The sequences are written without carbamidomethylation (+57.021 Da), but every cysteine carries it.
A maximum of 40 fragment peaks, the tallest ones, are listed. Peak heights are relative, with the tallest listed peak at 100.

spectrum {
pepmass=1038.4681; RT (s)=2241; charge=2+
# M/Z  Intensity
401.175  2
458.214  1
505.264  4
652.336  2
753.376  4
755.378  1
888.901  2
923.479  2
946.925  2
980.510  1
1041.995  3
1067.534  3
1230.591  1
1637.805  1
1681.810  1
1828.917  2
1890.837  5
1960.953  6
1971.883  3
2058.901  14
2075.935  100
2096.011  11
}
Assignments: 505.264 -> y5, 652.336 -> y6, 753.376 -> y7, 923.479 -> y9, 980.510 -> y10, 1067.534 -> y11, 1230.591 -> y12, 888.901 -> y18(2+), 1890.837 -> y19, 401.175 -> b4, 2075.935 -> prec
Peptide call: NANTGFN(-nh3)GSYSGGITFGETAK, probability 70%; else anything else, probability 30%

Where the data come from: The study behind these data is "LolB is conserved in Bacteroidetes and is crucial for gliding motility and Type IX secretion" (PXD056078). The sample originates from Flavobacterium johnsoniae. Digestion enzyme: trypsin. Note that the instrument was timsTOF Pro.